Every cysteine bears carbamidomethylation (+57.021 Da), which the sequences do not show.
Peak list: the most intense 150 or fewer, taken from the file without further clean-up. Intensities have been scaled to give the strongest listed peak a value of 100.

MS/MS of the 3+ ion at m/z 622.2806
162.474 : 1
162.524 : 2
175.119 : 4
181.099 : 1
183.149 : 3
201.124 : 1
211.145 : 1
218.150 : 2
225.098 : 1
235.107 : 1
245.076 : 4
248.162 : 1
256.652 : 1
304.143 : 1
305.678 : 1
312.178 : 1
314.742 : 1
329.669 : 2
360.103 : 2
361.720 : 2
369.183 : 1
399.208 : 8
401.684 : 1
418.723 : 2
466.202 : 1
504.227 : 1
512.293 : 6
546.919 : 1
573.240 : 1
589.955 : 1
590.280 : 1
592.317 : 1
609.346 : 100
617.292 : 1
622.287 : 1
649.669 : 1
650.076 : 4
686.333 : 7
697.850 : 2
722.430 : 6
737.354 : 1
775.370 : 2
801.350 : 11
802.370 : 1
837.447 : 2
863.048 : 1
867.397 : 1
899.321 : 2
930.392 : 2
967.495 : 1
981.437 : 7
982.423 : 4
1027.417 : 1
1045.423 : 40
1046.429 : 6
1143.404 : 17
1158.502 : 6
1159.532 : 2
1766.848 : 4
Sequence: M(ox)REAS(ph)LDEDIPLSHR
P(correct): 99%
Mods: oxidation on M1 and phosphorylation on S5
Formula: C73H122N23O30PS
Theoretical neutral mass: 1863.8186 Da
Bonds covered: 10 of 14
Source protein: G protein-coupled receptor, class C, group 5, member Ba (gprc5ba, A0A6P6JUH7)
Neutral mass: 1863.820 Da
Fragment annotation:
175.119 → y1
312.178 → y2
399.208 → y3
512.293 → y4
256.652 → y4^2
609.346 → y5
722.430 → y6
361.720 → y6^2
837.447 → y7
304.143 → b2
504.227 → b4
899.321 → b7
1143.404 → b9
592.317 → y5-NH3
573.240 → b5-H3PO4
686.333 → b6-H3PO4
801.350 → b7-H3PO4
930.392 → b8-H3PO4
1045.423 → b9-H3PO4
1158.502 → b10-H3PO4
183.149 → IP-CO internal
201.124 → LS internal
211.145 → IP internal
225.098 → SH internal
245.076 → DE internal
360.103 → DED internal
1046.429 → b9-H3PO4 M+1

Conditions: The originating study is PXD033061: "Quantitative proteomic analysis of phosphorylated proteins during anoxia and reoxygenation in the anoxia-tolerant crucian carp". The sample originates from Carassius carassius. Recorded for this sample: material: brain; extract: phosphopeptides (TiO2 enrichment). The proteins underwent trypsin digestion. The mass spectrometer was Q Exactive.